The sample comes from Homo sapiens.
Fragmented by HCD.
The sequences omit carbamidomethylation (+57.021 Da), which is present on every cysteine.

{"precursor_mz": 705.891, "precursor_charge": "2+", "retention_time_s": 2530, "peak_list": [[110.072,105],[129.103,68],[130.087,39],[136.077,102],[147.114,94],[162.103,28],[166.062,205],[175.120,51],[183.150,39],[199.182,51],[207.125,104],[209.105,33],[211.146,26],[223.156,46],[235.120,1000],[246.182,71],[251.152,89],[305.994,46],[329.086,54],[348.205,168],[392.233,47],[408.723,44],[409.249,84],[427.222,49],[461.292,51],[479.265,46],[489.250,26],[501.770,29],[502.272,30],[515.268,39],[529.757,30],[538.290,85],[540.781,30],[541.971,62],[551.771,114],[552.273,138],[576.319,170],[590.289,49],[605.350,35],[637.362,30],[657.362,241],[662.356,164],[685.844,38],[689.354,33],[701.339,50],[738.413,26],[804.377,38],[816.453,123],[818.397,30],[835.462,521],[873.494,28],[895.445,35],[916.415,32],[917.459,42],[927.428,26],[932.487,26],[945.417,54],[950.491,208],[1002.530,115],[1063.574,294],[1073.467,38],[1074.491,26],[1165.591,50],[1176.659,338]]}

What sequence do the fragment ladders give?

The uncharged mass of the precursor at m/z 705.891 (2+) is 1409.767 Da.

y ions: C-terminus first, starting mass water plus a proton (19.018):
y1 147.114: +128.096 = K
y2 246.182: +99.068 = V
y3 409.249: +163.067 = Y
y4 538.290: +129.041 = E
y5 637.362: +99.072 = V
y6 738.413: +101.051 = T
y7 835.462: +97.049 = P
y8 950.491: +115.029 = D
y9 1063.574: +113.083 = L/I
y10 1176.659: +113.085 = L/I
MH+ - last y ion: 234.12 = a gap that fits A + Y, or F + S, or H + P (order open)

In the b series, reading runs from the N-terminus and begins at a proton (1.007):
b2 235.120: +234.113 = a gap that fits A + Y, or F + S, or H + P (order open)
b3 348.205: +113.085 = L/I
b4 461.292: +113.087 = L/I
b5 576.319: +115.027 = D
b ion 873.494: +297.175 = a gap, not read here
b ion 1002.530: +129.036 = E
b ion 1165.591: +163.061 = Y
Last b ion to MH+ minus water: 227.17 = a gap that fits K + V (order open)

Reading, N- to C-terminus: (234.113 Da)LLDPTVEYVK (unresolved stretches are given as masses). L stands for leucine or isoleucine, which have the same mass.

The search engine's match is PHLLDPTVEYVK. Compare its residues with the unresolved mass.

234.113: PH, 234.112 by calculation
Its calculated mass is 1409.755 Da, and the precursor gives 1409.767.

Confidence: 99%
Matched peaks:
- 110.072: imm H
- 129.103: y1-H2O
- 130.087: y1-NH3
- 136.077: imm Y
- 147.114: y1
- 207.125: a2
- 223.156: int. HL-CO
- 235.120: b2
- 246.182: y2
- 251.152: int. HL
- 348.205: b3
- 409.249: y3
- 427.222: int. LDPT
- 461.292: b4
- 479.265: int. HLLD
- 501.770: b9^2+
- 502.272: b9^2+ isotope
- 538.290: y4
- 576.319: b5
- 590.289: int. PTVEY
- 637.362: y5
- 657.362: y11^2+
- 689.354: int. PTVEYV
- 738.413: y6
- 835.462: y7
- 873.494: b8
- 932.487: y8-H2O
- 950.491: y8
- 1002.530: b9
- 1063.574: y9
- 1165.591: b10
- 1176.659: y10